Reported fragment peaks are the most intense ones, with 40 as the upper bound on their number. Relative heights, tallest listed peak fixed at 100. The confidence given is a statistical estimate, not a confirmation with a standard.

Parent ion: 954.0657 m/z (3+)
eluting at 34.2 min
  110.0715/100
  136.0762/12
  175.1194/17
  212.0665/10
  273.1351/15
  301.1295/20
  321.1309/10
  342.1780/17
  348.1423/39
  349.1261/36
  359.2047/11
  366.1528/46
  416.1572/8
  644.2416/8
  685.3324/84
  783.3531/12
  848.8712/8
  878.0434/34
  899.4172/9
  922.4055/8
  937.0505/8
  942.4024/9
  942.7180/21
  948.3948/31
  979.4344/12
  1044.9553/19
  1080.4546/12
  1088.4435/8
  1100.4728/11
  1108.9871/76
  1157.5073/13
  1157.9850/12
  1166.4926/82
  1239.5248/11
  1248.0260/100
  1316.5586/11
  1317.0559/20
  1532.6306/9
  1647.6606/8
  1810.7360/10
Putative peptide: NNHYDGAMNFMHRDEEVDYYPSR
Match probability: 0.99
Theoretical neutral mass: 2859.1766 Da
Error: -0.5 ppm
Matched intensity: 92%
Bonds covered: 15 of 22
Precursor neutral mass: 2859.175 Da
Residues the ladder does not order: H12-D14, V17-D18, P21-S22
Labelled peaks: 110.0715 (imm. H), 136.0762 (imm. Y), 175.1194 (y1), 212.0665 (b2-NH3), 273.1351 (internal HY-CO), 301.1295 (internal HY), 342.1780 (y3-NH3), 348.1423 (b3-H2O), 349.1261 (b3-NH3), 359.2047 (y3), 366.1528 (b3), 416.1572 (internal HYD), 644.2416 (b5), 685.3324 (y5), 783.3531 (y12 2+), 848.8712 (y13 2+), 878.0434 (y21 3+), 899.4172 (y7), 922.4055 (y14 2+), 948.3948 (precursor-NH3 3+), 979.4344 (y15 2+), 1044.9553 (y16 2+), 1080.4546 (y17 2+), 1088.4435 (b18 2+), 1100.4728 (y18-NH3 2+), 1108.9871 (y18 2+), 1157.5073 (y9), 1157.9850 (y19-NH3 2+), 1166.4926 (y19 2+), 1239.5248 (y20-NH3 2+), 1248.0260 (y20 2+), 1316.5586 (y21 2+), 1317.0559 (y21 2+ iso1)

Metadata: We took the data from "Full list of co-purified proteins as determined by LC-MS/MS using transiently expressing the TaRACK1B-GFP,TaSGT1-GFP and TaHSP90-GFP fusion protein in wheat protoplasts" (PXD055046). The origin of the sample is Triticum aestivum. Conditions of this sample: material: protoplasts; genotype: transient expression of TaSGT1-GFP; treatment: bait TaSGT1-GFP; time: 16 h after transfection; extract: immunoprecipitation eluate. The proteins underwent trypsin digestion. Fragmentation = HCD.